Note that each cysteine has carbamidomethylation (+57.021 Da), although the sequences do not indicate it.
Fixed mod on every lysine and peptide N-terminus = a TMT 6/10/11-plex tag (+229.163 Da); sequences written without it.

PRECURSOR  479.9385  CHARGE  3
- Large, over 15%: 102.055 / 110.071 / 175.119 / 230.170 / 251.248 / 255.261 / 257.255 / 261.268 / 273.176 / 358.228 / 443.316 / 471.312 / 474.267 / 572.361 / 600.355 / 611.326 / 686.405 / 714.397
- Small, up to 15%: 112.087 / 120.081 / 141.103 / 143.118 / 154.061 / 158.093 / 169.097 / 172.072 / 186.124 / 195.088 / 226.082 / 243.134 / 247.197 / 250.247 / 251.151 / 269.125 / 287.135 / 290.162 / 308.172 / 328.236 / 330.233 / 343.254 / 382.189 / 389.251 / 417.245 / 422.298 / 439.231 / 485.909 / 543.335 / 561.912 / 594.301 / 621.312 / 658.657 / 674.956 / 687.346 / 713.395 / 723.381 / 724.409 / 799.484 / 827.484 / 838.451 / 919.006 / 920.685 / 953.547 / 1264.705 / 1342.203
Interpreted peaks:
  175.119 y1
  417.245 y3
  474.267 y4
  611.326 y5
  724.409 y6
  838.451 y7
  358.228 b2
  471.312 b3
  600.355 b4
  714.397 b5
  827.484 b6
  158.093 y1-NH3
  287.135 y2-NH3
  594.301 y5-NH3
  330.233 a2
  443.316 a3
  572.361 a4
  686.405 a5
  799.484 a6
  195.088 int HG
  243.134 int LE
  251.151 int LH
  308.172 int LHG
  102.055 imm(E)
  110.071 imm(H)
  112.087 imm(R-NH3)
  230.170 tag ion
Top hit: GALENLHGLER - 0.99
Molecular formula: C59[13C]4H105N18[15N]O19 | Calculated mass: 1436.7939 Da | Intensity explained: 71% | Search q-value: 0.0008 | Protein's organism: Mytilus galloprovincialis | Observed mass: 1436.794 Da

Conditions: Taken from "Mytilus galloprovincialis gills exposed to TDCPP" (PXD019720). In terms of species, the sample is from Mytilus galloprovincialis. Sample details: run type: fraction series; material: gills; mixed conditions: control, solvent control (acetone) and TDCPP 10 µg/L at 7 and 28 days; extract: high pH reversed-phase peptide fraction; fraction: fraction 3. The protease used was trypsin. Recorded on LTQ Orbitrap Elite.